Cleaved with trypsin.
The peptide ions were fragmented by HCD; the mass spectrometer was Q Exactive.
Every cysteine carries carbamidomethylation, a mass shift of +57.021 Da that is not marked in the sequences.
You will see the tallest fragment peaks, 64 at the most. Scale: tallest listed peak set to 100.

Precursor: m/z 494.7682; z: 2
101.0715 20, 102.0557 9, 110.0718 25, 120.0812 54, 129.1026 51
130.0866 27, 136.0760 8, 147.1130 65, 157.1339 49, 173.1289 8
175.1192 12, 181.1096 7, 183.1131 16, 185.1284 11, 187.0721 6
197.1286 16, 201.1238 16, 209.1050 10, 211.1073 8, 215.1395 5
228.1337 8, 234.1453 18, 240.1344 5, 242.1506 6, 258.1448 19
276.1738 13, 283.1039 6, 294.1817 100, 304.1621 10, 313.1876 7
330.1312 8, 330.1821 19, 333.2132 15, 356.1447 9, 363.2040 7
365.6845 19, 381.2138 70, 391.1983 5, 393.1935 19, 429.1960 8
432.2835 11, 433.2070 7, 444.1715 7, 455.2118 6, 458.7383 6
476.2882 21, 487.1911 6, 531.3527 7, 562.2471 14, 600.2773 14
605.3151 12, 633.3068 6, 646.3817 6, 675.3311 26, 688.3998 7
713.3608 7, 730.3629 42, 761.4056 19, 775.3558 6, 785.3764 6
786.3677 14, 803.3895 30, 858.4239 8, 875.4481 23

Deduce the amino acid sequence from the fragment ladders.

The neutral mass of the precursor (m/z 494.7682, 2+) is 987.522 Da.

Start at 19.018 (water plus a proton) and follow the y series from the C-terminus:
y1 147.1130: +128.0952 = K
y2 234.1453: +87.0323 = S
y3 333.2132: +99.0679 = V
y4 432.2835: +99.0703 = V
y5 531.3527: +99.0692 = V
y6 646.3817: +115.0290 = D
y7 761.4056: +115.0239 = D
y8 875.4481: +114.0425 = N
From the final y ion to the full peptide (MH+): 113.08 = L/I

LNDDVVVSK matches; calculated mass 987.524 Da. Telling L from I takes more than these masses.

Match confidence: very strong, 99%
Peak assignments: 147.1130 is y(1); 129.1026 is y(1)-H2O; 130.0866 is y(1)-NH3; 875.4481 is y(8); 761.4056 is y(7); 234.1453 is y(2); 333.2132 is y(3); 432.2835 is y(4); 211.1073 is b(2)-NH3; 858.4239 is y(8)-NH3; 228.1337 is b(2); 531.3527 is y(5); 646.3817 is y(6)